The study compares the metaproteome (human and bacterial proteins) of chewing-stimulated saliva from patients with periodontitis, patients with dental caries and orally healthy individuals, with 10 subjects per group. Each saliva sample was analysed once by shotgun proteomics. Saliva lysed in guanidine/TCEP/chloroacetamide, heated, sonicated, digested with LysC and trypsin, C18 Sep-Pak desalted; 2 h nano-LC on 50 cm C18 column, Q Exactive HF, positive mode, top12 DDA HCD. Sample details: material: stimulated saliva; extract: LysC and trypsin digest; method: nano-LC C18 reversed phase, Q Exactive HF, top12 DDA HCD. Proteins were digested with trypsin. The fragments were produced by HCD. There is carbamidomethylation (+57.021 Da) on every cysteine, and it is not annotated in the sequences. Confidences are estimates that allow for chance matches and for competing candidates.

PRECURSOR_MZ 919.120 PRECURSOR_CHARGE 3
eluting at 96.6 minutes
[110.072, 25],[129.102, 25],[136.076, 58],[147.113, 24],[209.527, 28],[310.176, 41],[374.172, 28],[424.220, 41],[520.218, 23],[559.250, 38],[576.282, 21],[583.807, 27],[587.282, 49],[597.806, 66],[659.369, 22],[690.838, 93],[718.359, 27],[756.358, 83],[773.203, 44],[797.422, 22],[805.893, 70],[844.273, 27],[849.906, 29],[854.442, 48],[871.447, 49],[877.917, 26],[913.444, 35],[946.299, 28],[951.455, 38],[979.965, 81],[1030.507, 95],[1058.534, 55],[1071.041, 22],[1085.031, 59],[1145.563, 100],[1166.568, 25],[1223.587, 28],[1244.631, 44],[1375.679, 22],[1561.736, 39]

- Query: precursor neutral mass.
  Applying (m/z − 1.00728) × 3 yields 2754.338 Da.

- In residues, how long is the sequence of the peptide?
  The peptide has 24 residues.

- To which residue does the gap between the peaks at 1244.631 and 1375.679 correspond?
  Gap of 131.048 observed, consistent with residue mass 131.040 for methionine (M).

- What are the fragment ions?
  110.07 → immonium H
129.10 → y1-H2O
136.08 → immonium Y
147.11 → y1
310.18 → y2
424.22 → y3
587.28 → y4
597.81 → b10^2+
659.37 → b5
690.84 → b12^2+
756.36 → b13^2+
797.42 → y6
805.89 → b14^2+
849.91 → y15^2+
854.44 → y7
871.45 → b7
877.92 → b16^2+
913.44 → parent-NH3^3+
951.46 → b17^2+
979.97 → b18^2+
1058.53 → y9
1085.03 → b20^2+
1145.56 → y10
1166.57 → b21^2+
1223.59 → b22^2+
1244.63 → y11
1375.68 → y12
1561.74 → y14

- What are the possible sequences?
  ITCRKPDVSHGEMVSGFGPIYNYK (confidence 99%)

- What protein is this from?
  C4b-binding protein alpha chain (C4BPA, P04003), residues 237 to 260.

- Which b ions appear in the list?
  b5, b7, b10, b12, b13, b14, b16, b17, b18, b20, b21 and b22.

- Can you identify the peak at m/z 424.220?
  The m/z 424.220 peak is y3, meaning the last 3 residues (NYK), charge 1+.